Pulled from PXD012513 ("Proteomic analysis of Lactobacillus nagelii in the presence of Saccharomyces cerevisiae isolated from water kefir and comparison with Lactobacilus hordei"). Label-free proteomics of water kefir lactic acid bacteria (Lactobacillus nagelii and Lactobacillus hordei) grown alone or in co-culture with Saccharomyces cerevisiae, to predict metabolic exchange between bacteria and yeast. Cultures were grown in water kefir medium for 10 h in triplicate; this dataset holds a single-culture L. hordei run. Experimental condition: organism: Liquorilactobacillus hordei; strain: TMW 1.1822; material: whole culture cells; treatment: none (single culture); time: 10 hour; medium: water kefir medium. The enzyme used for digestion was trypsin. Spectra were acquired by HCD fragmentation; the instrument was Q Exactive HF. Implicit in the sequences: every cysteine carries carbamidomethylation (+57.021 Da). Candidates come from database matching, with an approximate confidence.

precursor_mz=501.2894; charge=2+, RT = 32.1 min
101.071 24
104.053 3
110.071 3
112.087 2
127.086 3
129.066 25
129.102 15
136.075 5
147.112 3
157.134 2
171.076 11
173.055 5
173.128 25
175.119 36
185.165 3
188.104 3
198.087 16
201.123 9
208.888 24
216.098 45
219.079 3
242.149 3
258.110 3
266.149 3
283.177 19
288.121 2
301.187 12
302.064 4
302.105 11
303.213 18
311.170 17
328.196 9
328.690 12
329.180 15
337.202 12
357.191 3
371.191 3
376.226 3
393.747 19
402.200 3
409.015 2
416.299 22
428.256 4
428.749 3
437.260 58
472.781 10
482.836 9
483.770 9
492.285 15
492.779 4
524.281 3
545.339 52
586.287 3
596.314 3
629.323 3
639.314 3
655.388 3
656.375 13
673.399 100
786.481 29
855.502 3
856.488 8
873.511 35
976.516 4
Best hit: GASLQEIKR (prob. 99%)
Mods: none | Precursor mass error: -2.3 ppm | Explained intensity: 80% | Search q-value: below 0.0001 | Protein match: ATP synthase gamma chain (atpG, A0A3S6QPK7) | Position in protein: 2-10 | Organism: Liquorilactobacillus hordei | Neutral mass: 1000.564 Da | Order taken from the database: none
Matched peaks: a2 101.071, imm. R-NH3 112.087, b2 129.066, internal-SL-CO 173.128, y1 175.119, a3 188.104, b3-H2O 198.087, internal-SL 201.123, b3 216.098, internal-LQ 242.149, internal-QE 258.110, a4 301.187, y2 303.213, b4-H2O 311.170, y5-H2O++ 328.196, y5-NH3++ 328.690, b4 329.180, y5++ 337.202, internal-LQE 371.191, y6++ 393.747, y3 416.299, y7-H2O++ 428.256, y7-NH3++ 428.749, y7++ 437.260, y8++ 472.781, parent-H2O++ 492.285, parent-NH3++ 492.779, y4 545.339, b6 586.287, y5-H2O 655.388, y5-NH3 656.375, y5 673.399, y6 786.481, y7-H2O 855.502, y7-NH3 856.488, y7 873.511